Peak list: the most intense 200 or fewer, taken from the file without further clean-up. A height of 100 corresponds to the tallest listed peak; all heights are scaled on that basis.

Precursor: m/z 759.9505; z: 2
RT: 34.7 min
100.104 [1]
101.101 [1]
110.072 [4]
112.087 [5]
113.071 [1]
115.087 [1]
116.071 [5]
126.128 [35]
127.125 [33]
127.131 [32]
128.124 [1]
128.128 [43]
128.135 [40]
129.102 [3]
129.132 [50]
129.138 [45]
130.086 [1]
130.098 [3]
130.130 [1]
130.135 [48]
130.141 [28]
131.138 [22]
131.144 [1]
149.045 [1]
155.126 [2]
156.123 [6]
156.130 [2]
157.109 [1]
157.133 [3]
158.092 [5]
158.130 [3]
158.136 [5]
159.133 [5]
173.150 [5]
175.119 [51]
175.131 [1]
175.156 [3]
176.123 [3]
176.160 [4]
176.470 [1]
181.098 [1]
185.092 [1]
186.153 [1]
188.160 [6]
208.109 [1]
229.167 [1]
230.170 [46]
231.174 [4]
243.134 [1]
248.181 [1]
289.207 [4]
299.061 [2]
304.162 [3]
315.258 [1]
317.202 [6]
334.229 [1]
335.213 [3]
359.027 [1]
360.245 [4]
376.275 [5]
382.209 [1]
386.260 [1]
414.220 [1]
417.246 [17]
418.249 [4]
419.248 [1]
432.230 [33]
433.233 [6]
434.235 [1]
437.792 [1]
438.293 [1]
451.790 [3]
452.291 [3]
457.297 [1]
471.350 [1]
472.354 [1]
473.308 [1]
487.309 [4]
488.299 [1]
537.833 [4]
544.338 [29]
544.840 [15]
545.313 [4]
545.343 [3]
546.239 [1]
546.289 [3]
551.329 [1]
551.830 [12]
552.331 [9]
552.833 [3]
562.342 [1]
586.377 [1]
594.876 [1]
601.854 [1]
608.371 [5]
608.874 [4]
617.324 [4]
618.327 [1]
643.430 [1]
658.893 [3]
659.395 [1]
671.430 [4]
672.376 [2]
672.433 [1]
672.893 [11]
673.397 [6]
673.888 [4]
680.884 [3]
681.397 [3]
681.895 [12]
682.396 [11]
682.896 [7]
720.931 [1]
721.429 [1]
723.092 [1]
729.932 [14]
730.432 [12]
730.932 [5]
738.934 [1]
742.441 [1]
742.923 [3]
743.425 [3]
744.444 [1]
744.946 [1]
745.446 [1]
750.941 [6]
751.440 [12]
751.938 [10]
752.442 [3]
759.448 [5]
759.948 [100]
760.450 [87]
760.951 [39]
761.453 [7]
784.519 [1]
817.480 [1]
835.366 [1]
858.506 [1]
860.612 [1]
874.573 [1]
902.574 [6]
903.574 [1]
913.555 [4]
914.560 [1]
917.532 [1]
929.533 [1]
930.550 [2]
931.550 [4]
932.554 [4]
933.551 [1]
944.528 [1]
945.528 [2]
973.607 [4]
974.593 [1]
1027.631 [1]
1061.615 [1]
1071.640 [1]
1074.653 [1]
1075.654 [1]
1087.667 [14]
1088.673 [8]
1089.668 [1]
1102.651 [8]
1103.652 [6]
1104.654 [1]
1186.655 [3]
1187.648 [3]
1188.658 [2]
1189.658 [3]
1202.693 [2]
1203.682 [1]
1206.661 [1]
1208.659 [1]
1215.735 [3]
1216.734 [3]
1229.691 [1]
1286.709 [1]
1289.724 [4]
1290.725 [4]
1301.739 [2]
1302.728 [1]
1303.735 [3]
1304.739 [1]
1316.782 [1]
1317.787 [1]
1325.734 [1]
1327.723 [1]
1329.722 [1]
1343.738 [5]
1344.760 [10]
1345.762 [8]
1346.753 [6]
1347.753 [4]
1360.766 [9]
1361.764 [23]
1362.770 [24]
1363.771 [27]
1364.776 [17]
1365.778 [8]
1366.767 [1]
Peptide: [+229.1629]-SDLK[+229.1629]AELER, very high, 99%
Formula: C60[13C]8H117N15[15N]2O21 | Error: +3.0 ppm | Share of listed intensity explained: 71% | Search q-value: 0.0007 | Measured neutral mass: 1517.886 Da | Order not fixed by the main ion series: none
Peak assignments:
y1+: 175.119
y2+: 304.162
y3+: 417.246
y4+: 546.289
y5+: 617.324
y6+: 974.593
y7+: 1087.667
y7++: 544.338
y8+: 1202.693
y8++: 601.854
b1+: 317.202
b2+: 432.230
b3+: 545.313
b4+: 902.574
b4++: 451.790
b5+: 973.607
b5++: 487.309
b6+: 1102.651
b6++: 551.830
b7+: 1215.735
b7++: 608.371
b8++: 672.893
y1-H2O+: 157.109
y1-NH3+: 158.092
b2-H2O+: 414.220
a1+: 289.207
a4+: 874.573
a6+: 1074.653
precursor-H2O++: 750.941
precursor-NH3++: 751.440
precursor++: 759.948
internal EL: 243.134
internal LK[+229.1629]: 471.350
internal DLK[+229.1629]: 586.377
internal LK[+229.1629]AE: 671.430
immonium R-NH3: 112.087
whole tag: 230.170
tag reporter: 126.128
tag reporter: 127.125
tag reporter: 127.131
tag reporter: 128.124
tag reporter: 128.128
tag reporter: 128.135
tag reporter: 129.132
tag reporter: 129.138
tag reporter: 130.130
tag reporter: 130.135
tag reporter: 130.141
tag reporter: 131.138
tag reporter: 131.144
y1+ isotope: 176.123
whole tag isotope: 231.174
y3+ isotope: 418.249
b2+ isotope: 433.233
b2+ 2nd isotope: 434.235
b4++ isotope: 452.291
y7++ isotope: 544.840
y7++ 2nd isotope: 545.343
b6++ isotope: 552.331
b6++ 2nd isotope: 552.833
b7++ isotope: 608.874
y5+ isotope: 618.327
internal LK[+229.1629]AE isotope: 672.433
b8++ isotope: 673.397
precursor-NH3++ isotope: 751.938
precursor-NH3++ 2nd isotope: 752.442
precursor++ isotope: 760.450
precursor++ 2nd isotope: 760.951
precursor++ 3rd isotope: 761.453
b4+ isotope: 903.574
y7+ isotope: 1088.673
y7+ 2nd isotope: 1089.668
b6+ isotope: 1103.652
b6+ 2nd isotope: 1104.654
b7+ isotope: 1216.734

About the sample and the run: Species: Mus musculus. Digestion of the proteins employed trypsin. Precursors were fragmented using HCD; instrument: Q Exactive.